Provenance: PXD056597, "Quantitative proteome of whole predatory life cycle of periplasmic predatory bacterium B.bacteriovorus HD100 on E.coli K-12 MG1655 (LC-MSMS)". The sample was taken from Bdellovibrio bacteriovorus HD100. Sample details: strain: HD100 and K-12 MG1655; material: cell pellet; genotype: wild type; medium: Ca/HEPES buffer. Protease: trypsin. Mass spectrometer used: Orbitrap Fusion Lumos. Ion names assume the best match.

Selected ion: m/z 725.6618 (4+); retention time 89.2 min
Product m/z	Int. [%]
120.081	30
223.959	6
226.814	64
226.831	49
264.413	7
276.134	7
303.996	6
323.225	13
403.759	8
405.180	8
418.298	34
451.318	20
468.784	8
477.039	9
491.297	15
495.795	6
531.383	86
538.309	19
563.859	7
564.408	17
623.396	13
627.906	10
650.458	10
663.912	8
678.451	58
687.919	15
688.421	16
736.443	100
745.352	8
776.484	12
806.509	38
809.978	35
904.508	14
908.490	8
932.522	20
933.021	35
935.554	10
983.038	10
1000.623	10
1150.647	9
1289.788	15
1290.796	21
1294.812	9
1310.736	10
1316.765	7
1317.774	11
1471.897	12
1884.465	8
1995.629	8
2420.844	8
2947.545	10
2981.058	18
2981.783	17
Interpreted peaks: y1 +K[TMTpro] (451.318); y2 +L (564.408); y4 +PD (776.484); y8^2+ (623.396); y9^2+ +E (687.919); y10^2+ +P (736.443); y10^3+ (491.297); y11^2+ +F (809.978); y14^2+ +GGM (932.522); y15^2+ +T (983.038); b1 +[TMTpro]-I (418.298); b2 +L (531.383); b3 +F (678.451); b4 +Q (806.509); b5 +E (935.554); b8 +TGG (1150.647); a3 (650.458); internal FQ (276.134); internal FQE (405.180); imm F (120.081); y9^2+ isotope (688.421); y14^2+ isotope (933.021)
Sequence: [TMTpro]-ILFQETGGMFPELVTRPDLK[TMTpro]
Probability correct: 0.99
Mods: a TMTpro tag on the N-terminus and a TMTpro tag on K20 | Calculated monoisotopic mass: 2898.6174 Da | Intensity explained: 59% | Cleavages seen: 14 of 19